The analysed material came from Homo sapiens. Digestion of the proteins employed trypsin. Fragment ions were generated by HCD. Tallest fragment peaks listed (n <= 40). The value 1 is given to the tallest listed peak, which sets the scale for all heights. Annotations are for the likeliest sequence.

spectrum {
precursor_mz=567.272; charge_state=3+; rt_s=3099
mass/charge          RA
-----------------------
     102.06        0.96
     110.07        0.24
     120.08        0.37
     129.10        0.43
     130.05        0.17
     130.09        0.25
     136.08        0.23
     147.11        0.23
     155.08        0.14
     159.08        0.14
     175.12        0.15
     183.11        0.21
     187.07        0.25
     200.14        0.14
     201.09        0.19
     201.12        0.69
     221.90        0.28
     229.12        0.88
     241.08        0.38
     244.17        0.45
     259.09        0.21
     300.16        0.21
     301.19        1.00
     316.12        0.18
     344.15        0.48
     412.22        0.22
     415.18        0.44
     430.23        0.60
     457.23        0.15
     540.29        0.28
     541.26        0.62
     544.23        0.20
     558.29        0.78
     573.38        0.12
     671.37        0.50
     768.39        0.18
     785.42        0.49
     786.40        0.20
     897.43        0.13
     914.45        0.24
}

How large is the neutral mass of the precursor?
Subtract 1.00728 from the m/z and multiply the result by 3: 1698.794 Da.

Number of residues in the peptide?
Residues: 15.

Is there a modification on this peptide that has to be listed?
No, none to report.

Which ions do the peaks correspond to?
147.11 y(1), 244.17 y(2), 301.19 y(3), 430.23 y(4), 558.29 y(5), 671.37 y(6), 785.42 y(7), 914.45 y(8), 229.12 b(2), 457.23 b(4), 129.10 y(1)-H2O, 130.09 y(1)-NH3, 412.22 y(4)-H2O, 541.26 y(5)-NH3, 768.39 y(7)-NH3, 897.43 y(8)-NH3, 201.12 a(2), 155.08 int(GP), 159.08 int(DA-CO), 187.07 int(DA), 201.09 int(AE), 241.08 int(EE-H2O), 259.09 int(EE), 300.16 int(LDA), 316.12 int(DAE), 344.15 int(DLD), 415.18 int(DLDA), 102.06 immonium E

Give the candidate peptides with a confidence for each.
1. IDLDAEEENIQEGPK - 99%

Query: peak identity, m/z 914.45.
m/z 914.45 is identified as y(8), representing the last 8 residues (ENIQEGPK), charge 1+.

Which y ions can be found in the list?
y1, y2, y3, y4, y5, y6, y7 and y8.

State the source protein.
Sodium/glucose cotransporter 1 (SLC5A1, P13866), residues 571 to 585.